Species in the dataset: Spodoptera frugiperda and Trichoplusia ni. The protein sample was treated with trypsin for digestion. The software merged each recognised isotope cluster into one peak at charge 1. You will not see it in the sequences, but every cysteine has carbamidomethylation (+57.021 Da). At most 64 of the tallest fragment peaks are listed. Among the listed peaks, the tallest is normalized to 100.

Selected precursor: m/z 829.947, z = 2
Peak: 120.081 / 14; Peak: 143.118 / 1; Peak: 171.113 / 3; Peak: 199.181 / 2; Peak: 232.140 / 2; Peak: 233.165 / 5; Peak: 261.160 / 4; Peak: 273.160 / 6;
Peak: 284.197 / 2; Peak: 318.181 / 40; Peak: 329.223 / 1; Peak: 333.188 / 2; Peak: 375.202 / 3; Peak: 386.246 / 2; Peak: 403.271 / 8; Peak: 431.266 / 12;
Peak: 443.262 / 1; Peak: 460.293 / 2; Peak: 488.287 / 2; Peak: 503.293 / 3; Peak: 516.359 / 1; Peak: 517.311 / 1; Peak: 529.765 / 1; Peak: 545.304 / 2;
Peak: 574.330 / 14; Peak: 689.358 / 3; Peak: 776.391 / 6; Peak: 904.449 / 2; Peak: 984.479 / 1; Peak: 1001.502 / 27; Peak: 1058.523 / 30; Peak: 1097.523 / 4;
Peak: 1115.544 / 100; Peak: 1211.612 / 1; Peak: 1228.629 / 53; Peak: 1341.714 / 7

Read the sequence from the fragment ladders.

The precursor is at m/z 829.947, its charge is 2+, and its neutral mass is 1657.879 Da.

y-ion ladder, read starting at the C-terminus, from H2O plus a proton (19.018):
y2 232.140: +213.122 = maybe G + R, or N + V; order not shown
y3 333.188: +101.048 = T
y5 503.293: +170.105 = maybe A + V, or G + L/I; order not shown
y6 574.330: +71.037 = A
y7 689.358: +115.028 = D
y8 776.391: +87.033 = S
y9 904.449: +128.058 = Q
y10 1001.502: +97.053 = P
y11 1058.523: +57.021 = G
y12 1115.544: +57.021 = G
y13 1228.629: +113.085 = L/I
y14 1341.714: +113.085 = L/I
Beyond the last y ion, up to the whole peptide (MH+): 317.17 = an unassigned stretch

b series read N-terminus first; origin at a proton (1.007):
b2 171.113: +170.106 = maybe A + V, or G + L/I; order not shown
b3 318.181: +147.068 = F
b4 431.266: +113.085 = L/I

Sequence with mass gaps: (170.106 Da)FLLGGPQSDA(170.105 Da)T(213.122 Da). Mass does not tell L from I, so L stands for either.

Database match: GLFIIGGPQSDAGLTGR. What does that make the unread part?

170.106 Da is GL, whose residues add up to 170.106.
170.105 Da is GL, whose residues add up to 170.106.
213.122 Da is GR, whose residues add up to 213.123.
The peptide's calculated mass is 1657.879 Da.

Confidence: very strong
Peak assignments:
mz,ion
120.081,immonium F
143.118,a2
171.113,b2
232.140,y2
233.165,LF-CO internal
261.160,LF internal
284.197,IIG internal
318.181,b3
333.188,y3
403.271,a4
431.266,b4
503.293,y5
529.765,y11^2
574.330,y6
689.358,y7
776.391,y8
904.449,y9
984.479,y10-NH3
1001.502,y10
1058.523,y11
1115.544,y12
1211.612,y13-NH3
1228.629,y13
1341.714,y14